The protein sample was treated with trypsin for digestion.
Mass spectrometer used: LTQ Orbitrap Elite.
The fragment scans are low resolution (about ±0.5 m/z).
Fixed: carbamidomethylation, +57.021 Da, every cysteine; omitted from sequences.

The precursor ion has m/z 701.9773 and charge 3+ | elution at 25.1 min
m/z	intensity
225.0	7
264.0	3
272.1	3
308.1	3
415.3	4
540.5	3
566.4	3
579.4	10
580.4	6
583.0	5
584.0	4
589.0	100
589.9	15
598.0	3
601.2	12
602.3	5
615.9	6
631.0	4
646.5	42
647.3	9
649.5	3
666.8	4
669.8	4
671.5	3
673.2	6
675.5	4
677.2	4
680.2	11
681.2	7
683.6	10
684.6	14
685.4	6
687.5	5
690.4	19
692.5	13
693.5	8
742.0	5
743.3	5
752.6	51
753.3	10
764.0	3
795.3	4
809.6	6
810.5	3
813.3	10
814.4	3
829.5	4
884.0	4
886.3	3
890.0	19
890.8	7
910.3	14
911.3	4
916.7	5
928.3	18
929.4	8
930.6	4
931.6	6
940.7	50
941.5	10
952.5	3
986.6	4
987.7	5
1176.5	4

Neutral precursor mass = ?
Evaluating 3 × (m/z − 1.00728) gives 2102.910 Da.

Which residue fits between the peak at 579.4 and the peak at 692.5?
Here the gap is 113.1, a match for leucine or isoleucine (L/I) with its residue mass of 113.1.

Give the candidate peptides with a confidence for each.
#1 SHTCDPDDPYSHIQIYR [high]

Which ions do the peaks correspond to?
b(2) = 225.0, b(3)-H2O = 308.1, y(4) = 579.4, y(9)(2+) = 589.0, b(5) = 601.2, b(5) isotope = 602.3, y(10)(2+) = 646.5, b(6)-H2O = 680.2, y(5) = 692.5, y(12)(2+) = 752.6, b(7)-H2O = 795.3, b(7) = 813.3, b(7) isotope = 814.4, y(6) = 829.5, b(15)(2+) = 884.0, y(14)(2+) = 890.0, b(8)-H2O = 910.3, b(8)-H2O isotope = 911.3, y(7) = 916.7, b(8) = 928.3, b(8) isotope = 929.4, y(15)(2+) = 940.7

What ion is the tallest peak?
m/z 589.0 is due to y(9)(2+), that is, the last 9 residues (PYSHIQIYR), charge 2+.

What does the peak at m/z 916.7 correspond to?
m/z 916.7 corresponds to y(7), i.e. the last 7 residues (SHIQIYR), charge 1+.

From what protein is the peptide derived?
RNA editing complex protein MP61 (Tb10.70.1580, Q38B60), residues 71 to 87.